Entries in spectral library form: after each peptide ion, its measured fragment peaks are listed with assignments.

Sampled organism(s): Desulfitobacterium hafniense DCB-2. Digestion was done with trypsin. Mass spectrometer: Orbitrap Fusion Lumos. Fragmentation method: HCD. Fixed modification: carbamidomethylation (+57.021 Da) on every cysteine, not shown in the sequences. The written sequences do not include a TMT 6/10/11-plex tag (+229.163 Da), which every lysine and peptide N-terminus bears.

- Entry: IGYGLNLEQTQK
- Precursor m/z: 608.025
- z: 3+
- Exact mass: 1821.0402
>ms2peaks
• '102.055' '107' "imm. E"
• '110.072' '234'
• '120.081' '114'
• '136.076' '163' "imm. Y"
• '171.077' '118'
• '175.120' '136'
• '178.251' '248'
• '210.088' '126'
• '212.104' '130'
• '230.171' '955' "tag ion"
• '315.261' '98' "a1"
• '343.256' '174' "b1"
• '344.215' '230'
• '376.278' '823' "y1"
• '400.278' '172' "b2"
• '429.306' '128'
• '457.300' '653'
• '487.311' '181' "y2-NH3"
• '504.338' '410' "y2"
• '516.270' '238'
• '535.348' '150' "a3"
• '563.342' '238' "b3"
• '570.385' '504'
• '605.386' '474' "y3"
• '620.364' '951' "b4"
• '699.428' '673'
• '705.454' '167' "a5"
• '716.418' '190' "y4-NH3"
• '733.448' '696' "b5"
• '768.450' '419'
• '786.460' '532'
• '819.498' '139' "a6"
• '839.488' '149'
• '847.492' '1000' "b6"
• '857.497' '219'
• '914.520' '185'
• '960.578' '134' "b7"
• '1031.533' '144'
• '1084.589' '133'
• '1089.620' '129' "b8"
END
Chance of being right: 0.99

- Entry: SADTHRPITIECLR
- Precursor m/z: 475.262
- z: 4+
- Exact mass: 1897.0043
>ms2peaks
• '110.072' '229' "imm. H"
• '136.077' '141'
• '158.093' '109' "y1-NH3"
• '175.120' '427' "y1"
• '183.150' '89'
• '230.172' '209' "tag ion"
• '238.660' '94'
• '246.129' '149'
• '271.178' '123' "y2-NH3"
• '272.072' '123'
• '288.205' '158' "y2"
• '289.184' '149'
• '317.204' '113' "b1"
• '332.183' '151' "b7+++"
• '360.546' '280'
• '367.232' '93'
• '376.278' '180'
• '387.195' '93'
• '388.242' '150' "b2"
• '431.210' '109' "y3-NH3"
• '438.269' '140'
• '440.730' '151' "b6-NH3++"
• '447.279' '267'
• '448.236' '562' "y3"
• '503.270' '974' "b3"
• '539.343' '267'
• '540.315' '375'
• '554.313' '219' "b8++"
• '559.269' '268' "y4-H2O"
• '577.279' '1000' "y4"
• '582.824' '151'
• '590.839' '271'
• '595.831' '505' "b9-H2O++"
• '604.318' '133' "b4"
• '604.836' '170' "b9++"
• '647.381' '112'
• '690.364' '335' "y5"
• '773.383' '191'
• '791.411' '143' "y6"
• '1001.548' '90' "y8"
END
Chance of being right: 0.99